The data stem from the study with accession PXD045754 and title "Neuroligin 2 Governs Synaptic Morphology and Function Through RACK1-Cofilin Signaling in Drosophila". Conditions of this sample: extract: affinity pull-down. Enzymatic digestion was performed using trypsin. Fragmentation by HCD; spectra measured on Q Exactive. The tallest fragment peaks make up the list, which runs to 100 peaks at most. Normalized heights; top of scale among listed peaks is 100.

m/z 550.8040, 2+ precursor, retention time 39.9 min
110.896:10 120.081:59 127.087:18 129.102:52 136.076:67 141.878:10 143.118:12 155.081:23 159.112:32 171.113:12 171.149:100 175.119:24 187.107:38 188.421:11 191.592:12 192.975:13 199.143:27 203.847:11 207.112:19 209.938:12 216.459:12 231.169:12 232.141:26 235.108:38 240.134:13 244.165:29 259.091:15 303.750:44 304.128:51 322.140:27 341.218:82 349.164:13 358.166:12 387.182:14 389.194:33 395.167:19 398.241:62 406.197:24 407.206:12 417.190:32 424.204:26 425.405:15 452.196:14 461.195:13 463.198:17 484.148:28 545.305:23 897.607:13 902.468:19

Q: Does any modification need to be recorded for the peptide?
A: None to report.

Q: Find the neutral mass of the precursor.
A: Multiplying (m/z − 1.00728) by 2 gives a neutral mass of 1099.593 Da.

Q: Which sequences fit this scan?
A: VVEEVFGPPK
Match confidence: high, 99%

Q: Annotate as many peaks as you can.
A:
ion	m/z
imm(F)	120.081
y1-18	129.102
a2	171.149
b2	199.143
y2	244.165
y3	341.218
y4	398.241
y5	545.305
y8	902.468